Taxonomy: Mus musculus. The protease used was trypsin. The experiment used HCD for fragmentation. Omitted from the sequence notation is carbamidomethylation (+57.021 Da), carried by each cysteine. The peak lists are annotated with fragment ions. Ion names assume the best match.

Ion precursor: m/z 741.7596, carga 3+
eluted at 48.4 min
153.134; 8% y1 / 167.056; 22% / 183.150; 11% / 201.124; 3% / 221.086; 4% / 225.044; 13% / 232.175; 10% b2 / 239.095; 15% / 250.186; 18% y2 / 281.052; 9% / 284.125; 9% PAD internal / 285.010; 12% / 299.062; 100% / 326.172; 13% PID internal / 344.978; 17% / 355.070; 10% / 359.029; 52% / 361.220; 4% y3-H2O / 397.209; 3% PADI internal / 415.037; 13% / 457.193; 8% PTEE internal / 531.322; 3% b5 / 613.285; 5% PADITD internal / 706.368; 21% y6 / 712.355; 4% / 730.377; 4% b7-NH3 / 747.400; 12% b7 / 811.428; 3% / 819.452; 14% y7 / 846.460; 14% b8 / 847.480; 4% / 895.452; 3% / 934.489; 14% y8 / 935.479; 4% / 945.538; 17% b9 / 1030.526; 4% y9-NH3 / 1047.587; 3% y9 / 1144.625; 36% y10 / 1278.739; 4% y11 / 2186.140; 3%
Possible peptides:
1) K(+6.02)PADITDVVK(+6.02)PIDLPTEEPK(+6.02) [99%]
Modified residues: a heavy SILAC label on K1, a heavy SILAC label on K10 and a heavy SILAC label on K20 | Molecular formula: C81[13C]18H165N23O33 | Precursor error: +1.2 ppm | Intensity explained: 43% | Bonds covered: 12 of 19 | Neutral mass: 2222.257 Da